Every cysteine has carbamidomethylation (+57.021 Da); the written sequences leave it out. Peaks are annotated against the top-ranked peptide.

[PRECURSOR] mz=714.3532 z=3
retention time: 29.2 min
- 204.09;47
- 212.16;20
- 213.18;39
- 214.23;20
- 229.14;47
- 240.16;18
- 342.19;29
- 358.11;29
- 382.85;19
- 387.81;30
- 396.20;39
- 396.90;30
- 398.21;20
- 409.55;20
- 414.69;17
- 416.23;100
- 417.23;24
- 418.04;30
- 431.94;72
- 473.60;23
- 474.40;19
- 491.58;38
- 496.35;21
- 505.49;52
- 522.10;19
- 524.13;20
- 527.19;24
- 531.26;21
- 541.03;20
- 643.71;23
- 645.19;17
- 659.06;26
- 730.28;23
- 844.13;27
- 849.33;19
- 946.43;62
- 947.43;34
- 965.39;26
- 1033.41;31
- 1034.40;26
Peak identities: y2+ (204.09), y4+ (416.23), y6+ (645.19), y7++ (396.90), y8+ (849.33), y9+ (946.43), y10+ (1033.41), b2+ (229.14), b3+ (358.11), b7++ (396.20), b9++ (505.49), y4-H2O+ (398.21), y5-NH3+ (527.19), b8++ or b12+++ (431.94), y4+ M+1 (417.23), y9+ M+1 (947.43), y10+ M+1 (1034.40)
Match: NNEKPAHAFVSPGFTQPDGK - near certain
Mods: none
Precursor mass error: +1.9 ppm
Cleavages seen: 11 of 19
Protein match: Dipeptide-binding protein DppE (dppE, P26906)
Position in protein: 335-354
Protein's organism: Bacillus subtilis
Precursor neutral mass: 2140.038 Da

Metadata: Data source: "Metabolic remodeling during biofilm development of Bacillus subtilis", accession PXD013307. The sample derives from Bacillus subtilis subsp. subtilis NCIB 3610 = ATCC 6051 = DSM 10. Sample details: strain: NCIB 3610; material: pellicle biofilm cells; time: 32 h. Enzymatic digestion was performed using trypsin. Ion dissociation was performed by HCD. MS2 resolution: low (0.5 m/z tolerance).